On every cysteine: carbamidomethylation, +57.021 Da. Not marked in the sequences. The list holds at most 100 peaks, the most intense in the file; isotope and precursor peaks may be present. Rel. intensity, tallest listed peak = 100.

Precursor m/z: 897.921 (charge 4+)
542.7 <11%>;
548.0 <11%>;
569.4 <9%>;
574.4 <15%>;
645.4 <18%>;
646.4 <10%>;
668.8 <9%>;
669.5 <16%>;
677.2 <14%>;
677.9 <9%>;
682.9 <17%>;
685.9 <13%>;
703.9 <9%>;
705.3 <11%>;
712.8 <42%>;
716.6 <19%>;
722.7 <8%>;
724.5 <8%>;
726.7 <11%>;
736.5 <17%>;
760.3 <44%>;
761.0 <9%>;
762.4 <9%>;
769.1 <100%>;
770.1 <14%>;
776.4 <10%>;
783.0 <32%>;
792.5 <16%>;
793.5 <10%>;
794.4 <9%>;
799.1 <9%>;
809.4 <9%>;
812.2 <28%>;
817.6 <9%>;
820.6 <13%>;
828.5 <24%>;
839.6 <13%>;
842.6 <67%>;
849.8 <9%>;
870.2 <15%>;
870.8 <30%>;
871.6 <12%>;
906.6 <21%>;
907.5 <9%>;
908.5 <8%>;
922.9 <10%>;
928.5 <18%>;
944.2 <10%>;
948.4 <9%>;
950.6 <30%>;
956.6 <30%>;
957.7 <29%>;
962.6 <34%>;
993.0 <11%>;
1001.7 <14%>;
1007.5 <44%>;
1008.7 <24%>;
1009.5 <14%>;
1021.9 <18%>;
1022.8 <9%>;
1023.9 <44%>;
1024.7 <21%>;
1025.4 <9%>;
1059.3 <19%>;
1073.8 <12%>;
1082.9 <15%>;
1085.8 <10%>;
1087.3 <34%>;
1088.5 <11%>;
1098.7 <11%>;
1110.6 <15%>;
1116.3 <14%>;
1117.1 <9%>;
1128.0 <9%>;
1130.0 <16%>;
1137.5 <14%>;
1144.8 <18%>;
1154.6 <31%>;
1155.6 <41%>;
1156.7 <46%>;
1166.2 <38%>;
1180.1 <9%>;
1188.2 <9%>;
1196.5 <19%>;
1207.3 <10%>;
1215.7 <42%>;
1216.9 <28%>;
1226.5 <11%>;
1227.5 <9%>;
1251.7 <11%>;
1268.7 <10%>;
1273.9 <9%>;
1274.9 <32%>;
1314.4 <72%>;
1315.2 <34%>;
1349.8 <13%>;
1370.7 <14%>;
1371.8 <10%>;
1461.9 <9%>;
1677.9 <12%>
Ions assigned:
- 928.5: y8
- 1370.7: y12
- 956.6: y17++
- 1314.4: y24++
- 1349.8: y25++ +A
- 792.5: b8
- 962.6: b10 +VA
- 1156.7: b12 +PP
- 783.0: b16++
- 1677.9: b17 +L
- 839.6: b17++
- 793.5: b8 iso1
- 1371.8: y12 iso1
Match: CSGTEASVVAPPPVVLLPDVETPSEEDCMFGNGK
Confidence: 90%
PTMs: only the fixed ones
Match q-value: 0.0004
Neutral mass: 3587.655 Da
Order not shown by the fragments: C1-V8, P13-L16, P18-T22, P23-E26, D27-K34

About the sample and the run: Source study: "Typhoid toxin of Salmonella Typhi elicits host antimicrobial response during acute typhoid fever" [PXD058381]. The sample originates from Homo sapiens. Sample details: material: blood plasma, immunodepleted of 14 abundant proteins. Digestion: trypsin. Setup: LTQ Orbitrap Elite, CID. Fragment tolerance: 0.5 m/z.